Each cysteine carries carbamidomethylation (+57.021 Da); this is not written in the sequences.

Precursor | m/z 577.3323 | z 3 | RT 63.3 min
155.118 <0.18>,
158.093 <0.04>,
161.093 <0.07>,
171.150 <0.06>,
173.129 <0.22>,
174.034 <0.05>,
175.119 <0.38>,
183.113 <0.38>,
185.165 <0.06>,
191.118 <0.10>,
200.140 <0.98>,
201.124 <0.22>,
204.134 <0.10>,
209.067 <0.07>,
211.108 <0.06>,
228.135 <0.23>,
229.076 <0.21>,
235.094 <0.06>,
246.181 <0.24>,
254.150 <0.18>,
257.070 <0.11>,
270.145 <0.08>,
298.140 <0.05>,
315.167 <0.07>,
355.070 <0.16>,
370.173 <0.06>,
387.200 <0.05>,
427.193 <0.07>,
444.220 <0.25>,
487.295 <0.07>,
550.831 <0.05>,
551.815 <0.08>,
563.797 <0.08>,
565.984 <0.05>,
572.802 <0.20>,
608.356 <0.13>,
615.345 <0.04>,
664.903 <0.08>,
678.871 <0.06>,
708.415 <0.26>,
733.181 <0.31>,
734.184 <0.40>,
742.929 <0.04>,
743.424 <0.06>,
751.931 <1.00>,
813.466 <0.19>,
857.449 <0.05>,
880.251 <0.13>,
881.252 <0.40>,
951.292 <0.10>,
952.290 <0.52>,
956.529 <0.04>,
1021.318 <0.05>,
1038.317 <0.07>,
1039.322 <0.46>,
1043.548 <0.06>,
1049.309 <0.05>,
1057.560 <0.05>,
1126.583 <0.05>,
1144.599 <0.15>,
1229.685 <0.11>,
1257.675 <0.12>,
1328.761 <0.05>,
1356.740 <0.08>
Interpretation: NLSSLLEDRKNTIVK
P(correct): 99%
Mods: none
Elemental formula: C74H132N22O25
Calculated mass: 1728.9734 Da
Precursor error: +1.0 ppm
Intensity explained: 32%
Species: Chlamydomonas reinhardtii
Precursor neutral mass: 1728.975 Da
Order taken from the database: N1-L2, D8-I13, V14-K15
Peak identities:
155.118 <0.18> [?],
158.093 <0.04> [?],
161.093 <0.07> [?],
171.150 <0.06> [?],
173.129 <0.22> [?],
174.034 <0.05> [?],
175.119 <0.38> [?],
183.113 <0.38> [?],
185.165 <0.06> [?],
191.118 <0.10> [?],
200.140 <0.98> [a2],
201.124 <0.22> [?],
204.134 <0.10> [?],
209.067 <0.07> [?],
211.108 <0.06> [b2-NH3],
228.135 <0.23> [b2],
229.076 <0.21> [?],
235.094 <0.06> [?],
246.181 <0.24> [y2],
254.150 <0.18> [?],
257.070 <0.11> [?],
270.145 <0.08> [?],
298.140 <0.05> [b3-NH3],
315.167 <0.07> [b3],
355.070 <0.16> [?],
370.173 <0.06> [?],
387.200 <0.05> [?],
427.193 <0.07> [?],
444.220 <0.25> [?],
487.295 <0.07> [y8 2+],
550.831 <0.05> [?],
551.815 <0.08> [y9 2+],
563.797 <0.08> [?],
565.984 <0.05> [?],
572.802 <0.20> [?],
608.356 <0.13> [y10 2+],
615.345 <0.04> [?],
664.903 <0.08> [y11 2+],
678.871 <0.06> [?],
708.415 <0.26> [y12 2+],
733.181 <0.31> [?],
734.184 <0.40> [?],
742.929 <0.04> [y13-H2O 2+],
743.424 <0.06> [y13-NH3 2+],
751.931 <1.00> [y13 2+],
813.466 <0.19> [?],
857.449 <0.05> [?],
880.251 <0.13> [?],
881.252 <0.40> [?],
951.292 <0.10> [?],
952.290 <0.52> [?],
956.529 <0.04> [?],
1021.318 <0.05> [?],
1038.317 <0.07> [?],
1039.322 <0.46> [?],
1043.548 <0.06> [?],
1049.309 <0.05> [?],
1057.560 <0.05> [?],
1126.583 <0.05> [?],
1144.599 <0.15> [?],
1229.685 <0.11> [?],
1257.675 <0.12> [?],
1328.761 <0.05> [?],
1356.740 <0.08> [?]

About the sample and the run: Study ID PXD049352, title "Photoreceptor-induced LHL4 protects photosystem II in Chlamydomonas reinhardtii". Species: Chlamydomonas reinhardtii. The digestion used trypsin. What were the spectra measured on? Orbitrap Exploris 480.